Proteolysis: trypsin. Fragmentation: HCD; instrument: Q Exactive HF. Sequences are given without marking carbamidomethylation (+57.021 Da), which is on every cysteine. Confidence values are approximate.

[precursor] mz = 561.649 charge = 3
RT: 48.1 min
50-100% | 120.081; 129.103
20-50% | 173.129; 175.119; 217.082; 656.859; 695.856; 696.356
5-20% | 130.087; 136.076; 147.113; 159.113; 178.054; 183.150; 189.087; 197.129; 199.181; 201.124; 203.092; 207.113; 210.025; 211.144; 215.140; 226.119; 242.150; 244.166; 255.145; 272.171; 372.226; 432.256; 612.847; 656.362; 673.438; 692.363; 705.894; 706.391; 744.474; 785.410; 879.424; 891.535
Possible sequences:
1. GSKVSFGEFALKSVAR (almost certain)
PTMs: none | Formula: C76H123N21O22 | Calculated mass: 1681.9152 Da | Intensity explained: 36% | Bonds covered: 8 of 15 | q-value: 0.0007 | Observed mass: 1681.925 Da | Order not fixed by the main ion series: G1-K3, F6-E8, L11-K12, S13-A15
What each peak is: {"imm. F": 120.081, "y1+": 175.119, "b3-H2O+": 255.145, "y5-NH3++": 272.171, "b4+": 372.226, "y4+": 432.256, "y11++": 612.847, "y12++": 656.362, "y12++ isotope": 656.859, "y6+": 673.438, "y13++": 705.894, "y13++ isotope": 706.391, "y7+": 744.474, "y8+": 891.535}